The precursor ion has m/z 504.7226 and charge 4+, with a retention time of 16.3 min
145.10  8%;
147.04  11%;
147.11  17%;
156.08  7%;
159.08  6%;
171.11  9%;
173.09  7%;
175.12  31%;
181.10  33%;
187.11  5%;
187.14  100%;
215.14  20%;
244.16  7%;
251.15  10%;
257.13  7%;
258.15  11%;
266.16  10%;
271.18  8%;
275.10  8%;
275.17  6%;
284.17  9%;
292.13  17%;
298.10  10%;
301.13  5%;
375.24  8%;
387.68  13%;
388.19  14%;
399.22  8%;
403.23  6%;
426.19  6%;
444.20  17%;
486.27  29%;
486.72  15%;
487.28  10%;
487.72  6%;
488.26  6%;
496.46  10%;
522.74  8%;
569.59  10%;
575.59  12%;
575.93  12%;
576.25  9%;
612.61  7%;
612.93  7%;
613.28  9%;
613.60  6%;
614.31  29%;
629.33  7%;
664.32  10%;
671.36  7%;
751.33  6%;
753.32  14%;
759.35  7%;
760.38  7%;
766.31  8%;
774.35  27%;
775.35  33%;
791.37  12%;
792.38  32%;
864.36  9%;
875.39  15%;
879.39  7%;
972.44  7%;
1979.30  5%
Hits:
* YQGEHKDDAPTC[Carbamidomethyl]GIC[Carbamidomethyl]HK | 99%
Mods: carbamidomethylation on C12 and carbamidomethylation on C15 | Molecular formula: C83H126N26O29S2 | Precursor mass error: -0.6 ppm | Cleavages seen: 8 of 16 | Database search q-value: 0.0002 | Residues the ladder does not order: Y1-Q2, G3-A9, G13-I14
Peak assignments:
y1	147.11
y2	284.17
y3	444.20
y5	614.31
y6	774.35
y6^2+	387.68
y7	875.39
y8	972.44
y8^2+	486.72
y15^3+	575.59
b2	292.13
y2-18	266.16
y3-18	426.19
b2-17	275.10

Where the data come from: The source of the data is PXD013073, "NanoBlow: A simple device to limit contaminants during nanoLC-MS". The sample was taken from Mus musculus. Conditions of this sample: material: brain tryptic digest; dose: 100 ng peptide injected. Peptides were generated by digestion with trypsin. Setup: Q Exactive, HCD.